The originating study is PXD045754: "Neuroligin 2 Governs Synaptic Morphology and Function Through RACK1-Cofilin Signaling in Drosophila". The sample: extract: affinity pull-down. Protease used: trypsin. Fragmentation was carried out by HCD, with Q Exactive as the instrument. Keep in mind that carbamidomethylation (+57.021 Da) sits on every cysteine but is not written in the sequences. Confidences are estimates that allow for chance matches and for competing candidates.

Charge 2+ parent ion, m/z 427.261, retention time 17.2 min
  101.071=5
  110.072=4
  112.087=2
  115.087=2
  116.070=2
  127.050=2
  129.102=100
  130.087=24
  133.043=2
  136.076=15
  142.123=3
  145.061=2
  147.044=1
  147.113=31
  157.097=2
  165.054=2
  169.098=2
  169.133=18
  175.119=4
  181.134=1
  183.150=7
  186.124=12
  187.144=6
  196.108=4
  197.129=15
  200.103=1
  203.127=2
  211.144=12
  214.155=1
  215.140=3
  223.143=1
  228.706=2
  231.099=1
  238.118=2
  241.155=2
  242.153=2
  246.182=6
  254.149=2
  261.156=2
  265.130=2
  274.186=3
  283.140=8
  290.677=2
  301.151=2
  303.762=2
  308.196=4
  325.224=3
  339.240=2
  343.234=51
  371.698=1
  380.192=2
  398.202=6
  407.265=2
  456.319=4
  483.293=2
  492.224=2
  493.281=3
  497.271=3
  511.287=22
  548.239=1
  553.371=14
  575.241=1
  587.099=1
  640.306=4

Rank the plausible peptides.
DGKPLPVK
Est. probability: 99%
Alternative assignments: none in contention

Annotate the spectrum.
- y1-H2O, 129.10
- y1-NH3, 130.09
- a2, 145.06
- y1, 147.11
- y2, 246.18
- b3-H2O, 283.14
- b3, 301.15
- int(PLP), 308.20
- y3-H2O, 325.22
- int(KPL), 339.24
- y3, 343.23
- b4-H2O, 380.19
- b4, 398.20
- int(PLPV), 407.27
- y4, 456.32
- a5, 483.29
- b5-H2O, 493.28
- b5, 511.29
- y5, 553.37

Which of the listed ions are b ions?
b3, b4 and b5.

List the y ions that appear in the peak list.
y1, y2, y3, y4 and y5.

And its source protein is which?
Bent, isoform F (bt, D1YSG0), residues 2044 to 2051; the same sequence is also encoded elsewhere (other genes: 1).